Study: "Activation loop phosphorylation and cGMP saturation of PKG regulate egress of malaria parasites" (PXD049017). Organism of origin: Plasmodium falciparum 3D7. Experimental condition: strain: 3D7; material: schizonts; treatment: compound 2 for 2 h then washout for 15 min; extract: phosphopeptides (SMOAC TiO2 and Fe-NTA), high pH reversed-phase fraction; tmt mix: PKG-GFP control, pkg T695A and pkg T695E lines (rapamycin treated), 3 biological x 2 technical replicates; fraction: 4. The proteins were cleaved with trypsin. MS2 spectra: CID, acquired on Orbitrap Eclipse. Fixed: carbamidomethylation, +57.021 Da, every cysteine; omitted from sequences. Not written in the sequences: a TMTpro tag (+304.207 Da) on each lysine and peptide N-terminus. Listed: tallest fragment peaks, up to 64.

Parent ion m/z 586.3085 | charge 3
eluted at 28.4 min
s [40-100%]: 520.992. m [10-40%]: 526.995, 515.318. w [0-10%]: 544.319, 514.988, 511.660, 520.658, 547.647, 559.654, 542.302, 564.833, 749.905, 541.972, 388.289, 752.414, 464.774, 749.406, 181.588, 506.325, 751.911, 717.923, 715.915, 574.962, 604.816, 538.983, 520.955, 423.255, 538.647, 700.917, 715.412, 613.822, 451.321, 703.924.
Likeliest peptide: RNNRT[Phospho]IS[Phospho]K, very likely, 90%
Modifications: phosphorylation on T5 and phosphorylation on S7; Monoisotopic mass: 1755.9043 Da; Matched intensity: 3%; Cleavages seen: 2 of 7; From protein: Serine/arginine-rich splicing factor 1 (PF3D7_0517300, Q8I3T5); Location: 271-278; Species: Plasmodium falciparum; Order not fixed by the main ion series: R1-R4, T5-S7
Peak labels:
423.26 → b4^2
451.32 → y1
464.77 → b5-98^2
604.82 → b7-98^2